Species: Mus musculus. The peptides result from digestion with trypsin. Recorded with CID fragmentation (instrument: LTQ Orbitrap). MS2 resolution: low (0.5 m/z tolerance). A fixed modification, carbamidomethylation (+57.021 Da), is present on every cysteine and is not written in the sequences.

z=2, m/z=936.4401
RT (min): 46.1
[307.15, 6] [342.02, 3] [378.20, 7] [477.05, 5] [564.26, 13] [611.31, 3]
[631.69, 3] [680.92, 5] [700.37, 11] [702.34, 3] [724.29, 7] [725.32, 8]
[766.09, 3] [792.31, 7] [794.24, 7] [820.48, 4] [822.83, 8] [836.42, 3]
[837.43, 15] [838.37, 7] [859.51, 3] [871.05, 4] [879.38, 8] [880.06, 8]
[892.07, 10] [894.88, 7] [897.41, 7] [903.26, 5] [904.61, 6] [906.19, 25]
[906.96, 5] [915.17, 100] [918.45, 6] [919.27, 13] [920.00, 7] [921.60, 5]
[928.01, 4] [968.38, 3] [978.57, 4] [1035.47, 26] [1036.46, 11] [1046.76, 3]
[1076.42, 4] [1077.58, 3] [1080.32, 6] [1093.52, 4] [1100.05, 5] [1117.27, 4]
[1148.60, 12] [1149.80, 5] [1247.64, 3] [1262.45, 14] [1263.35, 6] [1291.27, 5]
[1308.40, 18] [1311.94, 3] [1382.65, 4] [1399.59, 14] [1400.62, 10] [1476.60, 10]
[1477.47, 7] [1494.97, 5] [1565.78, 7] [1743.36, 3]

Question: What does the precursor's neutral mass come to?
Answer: The expression (m/z − 1.00728) × 2 evaluates to 1870.866 Da.

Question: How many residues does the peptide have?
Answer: The peptide is 17 residues long.

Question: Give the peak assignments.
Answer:
* 307.15 = y2+ +CK
* 378.20 = y3+ +A
* 564.26 = y5+ +SV
* 792.31 = y7+ +EV
* 978.57 = y9+ +GE
* 1035.47 = y10+ +G
* 1148.60 = y11+ +L
* 1262.45 = y12+ +N
* 1399.59 = y13+ +H
* 700.37 = y13++
* 766.09 = y14++ +M
* 879.38 = y16++ +NL
* 342.02 = b3+ +[Carbamyl]-ANL
* 724.29 = b6+ +MHN
* 837.43 = b7+ +L
* 1308.40 = b12+
* 1565.78 = b15+ +SVA
* 1382.65 = y13-NH3+
* 820.48 = b7-NH3+
* 1476.60 = b14-H2O+
* 838.37 = b7+ isotope
* 1036.46 = y10+ isotope
* 1149.80 = y11+ isotope
* 1263.35 = y12+ isotope
* 1400.62 = y13+ isotope
* 1477.47 = b14-H2O+ isotope

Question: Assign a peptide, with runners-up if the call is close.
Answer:
* [Carbamyl]-ANLMHNLGGEEVSVACK (prob. 0.85)